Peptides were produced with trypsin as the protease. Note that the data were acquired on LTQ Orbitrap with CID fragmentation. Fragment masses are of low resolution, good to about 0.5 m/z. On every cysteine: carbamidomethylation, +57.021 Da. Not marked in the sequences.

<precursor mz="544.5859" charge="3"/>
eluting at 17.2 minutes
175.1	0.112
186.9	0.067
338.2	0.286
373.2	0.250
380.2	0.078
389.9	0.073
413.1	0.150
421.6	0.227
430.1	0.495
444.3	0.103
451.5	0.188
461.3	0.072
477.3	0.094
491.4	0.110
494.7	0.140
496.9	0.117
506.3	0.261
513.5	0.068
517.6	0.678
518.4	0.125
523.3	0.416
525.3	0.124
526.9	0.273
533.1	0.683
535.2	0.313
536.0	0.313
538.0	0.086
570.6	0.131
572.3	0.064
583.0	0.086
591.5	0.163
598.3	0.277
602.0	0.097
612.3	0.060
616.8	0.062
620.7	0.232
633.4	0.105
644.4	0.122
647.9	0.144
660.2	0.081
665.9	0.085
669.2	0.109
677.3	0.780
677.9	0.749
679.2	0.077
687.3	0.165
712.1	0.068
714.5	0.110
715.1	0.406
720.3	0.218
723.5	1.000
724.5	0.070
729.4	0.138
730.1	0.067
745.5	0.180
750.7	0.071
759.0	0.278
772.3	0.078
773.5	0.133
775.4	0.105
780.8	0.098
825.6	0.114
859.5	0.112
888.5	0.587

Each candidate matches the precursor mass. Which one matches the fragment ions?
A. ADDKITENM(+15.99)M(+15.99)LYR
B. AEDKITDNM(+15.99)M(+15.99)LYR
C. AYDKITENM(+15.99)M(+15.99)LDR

Selected: A, ADDKITENM(+15.99)M(+15.99)LYR. Series b and y, matched ions: 21 for A, 16 for B and 4 for C.

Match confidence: 99%
Ion assignments:
| m/z | ion |
|---|---|
| 175.1 | y1 |
| 338.2 | y2 |
| 451.5 | y3 |
| 598.3 | y4 |
| 745.5 | y5 |
| 373.2 | y5^2 |
| 859.5 | y6 |
| 494.7 | y7^2 |
| 602.0 | y9^2 |
| 665.9 | y10^2 |
| 723.5 | y11^2 |
| 780.8 | y12^2 |
| 186.9 | b2 |
| 644.4 | b6 |
| 773.5 | b7 |
| 517.6 | b9^2 |
| 591.5 | b10^2 |
| 647.9 | b11^2 |
| 729.4 | b12^2 |
| 413.1 | b4-NH3 |
| 525.3 | b5-H2O |
| 430.1 | b4 or y6^2 |
| 444.3 | b8^2 or y10^3 |